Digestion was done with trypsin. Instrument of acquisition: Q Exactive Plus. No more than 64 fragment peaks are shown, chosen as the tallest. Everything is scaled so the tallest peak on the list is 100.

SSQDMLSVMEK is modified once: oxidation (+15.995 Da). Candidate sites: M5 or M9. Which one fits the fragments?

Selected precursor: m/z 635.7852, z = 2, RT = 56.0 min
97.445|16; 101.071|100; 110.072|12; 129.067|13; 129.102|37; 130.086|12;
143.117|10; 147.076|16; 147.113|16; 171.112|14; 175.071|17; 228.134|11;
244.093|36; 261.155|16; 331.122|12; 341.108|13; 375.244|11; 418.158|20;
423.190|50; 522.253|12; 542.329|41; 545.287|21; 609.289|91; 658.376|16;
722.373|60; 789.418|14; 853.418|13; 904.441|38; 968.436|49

The site is M9, and the peptide is written SSQDMLSVM(+15.99)EK. y3 at 423.190, y5 at 609.289 and y6 at 722.373 can be matched with the modification on M9, but not with it on M5.

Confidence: almost certain, 99%
Fragment assignments:
- 101.071: immonium Q
- 609.289: y5
- 722.373: y6
- 423.190: y3
- 968.436: y8
- 904.441: y8-64
- 129.102: y1-18
- 244.093: int. QD
- 545.287: y5-64
- 418.158: b4
- 175.071: b2
- 147.113: y1
- 658.376: y6-64
- 147.076: a2
- 789.418: y7-64
- 853.418: y7
- 130.086: y1-17
- 331.122: int. SQD
- 522.253: y4